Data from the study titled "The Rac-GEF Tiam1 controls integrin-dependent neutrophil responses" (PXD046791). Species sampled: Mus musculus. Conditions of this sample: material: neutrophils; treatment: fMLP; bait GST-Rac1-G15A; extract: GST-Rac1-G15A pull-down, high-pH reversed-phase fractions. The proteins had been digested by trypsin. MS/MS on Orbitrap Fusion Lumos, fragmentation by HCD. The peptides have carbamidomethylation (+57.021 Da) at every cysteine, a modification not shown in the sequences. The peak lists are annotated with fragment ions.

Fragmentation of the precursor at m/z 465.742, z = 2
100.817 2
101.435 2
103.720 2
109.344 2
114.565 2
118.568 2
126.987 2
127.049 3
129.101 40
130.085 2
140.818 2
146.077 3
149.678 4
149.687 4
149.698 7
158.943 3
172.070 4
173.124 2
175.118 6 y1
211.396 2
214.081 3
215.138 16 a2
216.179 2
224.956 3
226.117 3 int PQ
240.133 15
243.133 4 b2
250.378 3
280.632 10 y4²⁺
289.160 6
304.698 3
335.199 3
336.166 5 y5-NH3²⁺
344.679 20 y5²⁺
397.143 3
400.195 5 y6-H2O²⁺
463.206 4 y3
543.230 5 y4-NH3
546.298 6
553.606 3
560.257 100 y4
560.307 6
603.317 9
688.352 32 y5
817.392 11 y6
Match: LEKPQCR
Probability correct: 0.95
Mods: only the fixed ones | Calculated monoisotopic mass: 929.4753 Da | Explained intensity: 59% | Bonds covered: 5 of 6 | Protein: Antileukoproteinase (Slpi, P97430) | Protein positions: 47-53 | Taxon: Mus musculus | Neutral mass: 929.469 Da | Order not shown by the fragments: Q5-C6